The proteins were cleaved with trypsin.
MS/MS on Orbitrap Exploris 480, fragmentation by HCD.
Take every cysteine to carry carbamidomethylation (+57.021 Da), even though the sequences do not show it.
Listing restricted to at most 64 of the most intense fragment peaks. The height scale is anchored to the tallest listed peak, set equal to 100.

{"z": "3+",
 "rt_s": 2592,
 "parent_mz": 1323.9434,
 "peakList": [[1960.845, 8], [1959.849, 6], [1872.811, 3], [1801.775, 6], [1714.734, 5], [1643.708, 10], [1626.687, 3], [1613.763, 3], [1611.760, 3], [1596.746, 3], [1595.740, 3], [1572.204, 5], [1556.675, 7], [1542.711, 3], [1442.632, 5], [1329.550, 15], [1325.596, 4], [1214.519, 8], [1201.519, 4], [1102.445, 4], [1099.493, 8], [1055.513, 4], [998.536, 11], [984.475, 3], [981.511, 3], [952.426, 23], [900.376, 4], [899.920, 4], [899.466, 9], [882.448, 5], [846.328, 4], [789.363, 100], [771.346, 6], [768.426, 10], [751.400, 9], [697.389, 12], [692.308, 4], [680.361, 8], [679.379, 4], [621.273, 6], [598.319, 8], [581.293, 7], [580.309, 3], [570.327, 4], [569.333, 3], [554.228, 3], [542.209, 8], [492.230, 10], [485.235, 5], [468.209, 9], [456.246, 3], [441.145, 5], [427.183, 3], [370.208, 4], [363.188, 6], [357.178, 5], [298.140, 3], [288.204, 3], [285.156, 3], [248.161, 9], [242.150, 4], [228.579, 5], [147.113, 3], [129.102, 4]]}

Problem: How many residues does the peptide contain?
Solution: 37 residues long.

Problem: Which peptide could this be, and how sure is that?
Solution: QLQDLVAMVQDDDAAQGVISASASNLDDFYPAEEDTK 0.99

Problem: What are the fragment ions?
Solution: 129.10 [y1-H2O], 147.11 [y1], 242.15 [b2], 248.16 [y2], 285.16 [internal-QGV], 298.14 [internal-PAE], 357.18 [internal-LQD], 363.19 [y3], 370.21 [b3], 427.18 [internal-PAEE], 456.25 [internal-QDLV], 468.21 [b4-NH3], 485.24 [b4], 492.23 [y4], 542.21 [internal-PAEED], 570.33 [a5], 580.31 [b5-H2O], 581.29 [b5-NH3], 598.32 [b5], 621.27 [y5], 679.38 [b6-H2O], 680.36 [b6-NH3], 692.31 [y6], 697.39 [b6], 751.40 [b7-NH3], 768.43 [b7], 771.35 [y7-H2O], 789.36 [y7], 899.47 [b8], 952.43 [y8], 981.51 [b9-NH3], 998.54 [b9], 1099.49 [y9], 1214.52 [y10], 1329.55 [y11], 1442.63 [y12], 1542.71 [b14], 1556.68 [y13], 1595.74 [b15-H2O], 1596.75 [b15-H2O iso1], 1626.69 [y14-NH3], 1643.71 [y14], 1714.73 [y15], 1801.78 [y16], 1872.81 [y17], 1959.85 [y18], 1960.85 [y18 iso1]

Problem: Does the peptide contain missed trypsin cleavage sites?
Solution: Count: 0.

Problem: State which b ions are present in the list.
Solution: b2, b3, b4, b5, b6, b7, b8, b9 and b14.